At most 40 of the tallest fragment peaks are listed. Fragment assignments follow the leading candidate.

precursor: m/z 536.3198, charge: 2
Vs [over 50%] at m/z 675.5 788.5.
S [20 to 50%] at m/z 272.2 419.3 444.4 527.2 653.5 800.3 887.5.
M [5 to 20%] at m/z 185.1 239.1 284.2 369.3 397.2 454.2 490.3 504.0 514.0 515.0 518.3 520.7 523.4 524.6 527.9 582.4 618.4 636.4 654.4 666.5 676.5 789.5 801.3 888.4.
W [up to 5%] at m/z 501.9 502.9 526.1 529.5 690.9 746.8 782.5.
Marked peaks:
272.2,y2 +PR
419.3,y3 +F
490.3,y4 +A
618.4,y5 +Q
675.5,y6 +G
788.5,y7 +I
887.5,y8 +V
444.4,y8^2
185.1,b2 +IA
284.2,b3 +V
397.2,b4 +I
454.2,b5 +G
582.4,b6 +Q
653.5,b7 +A
800.3,b8 +F
636.4,b7-NH3
782.5,b8-H2O
369.3,a4
527.2,precursor-H2O^2
654.4,b7 13C
676.5,y6 13C
789.5,y7 13C
801.3,b8 13C
888.4,y8 13C
Assignment: IAVIGQAFPR (confidence 99%)
Elemental formula: C50H82N14O12 | Theoretical neutral mass: 1070.6237 Da | Precursor error: +1.3 ppm | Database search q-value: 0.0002 | Order not fixed by the main ion series: I1-A2, P9-R10

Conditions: Organisms in this study: Bathymodiolus thermophilus and Bathymodiolus azoricus. The digest was prepared with trypsin. Low-resolution MS/MS; allow 0.5 m/z on fragment masses.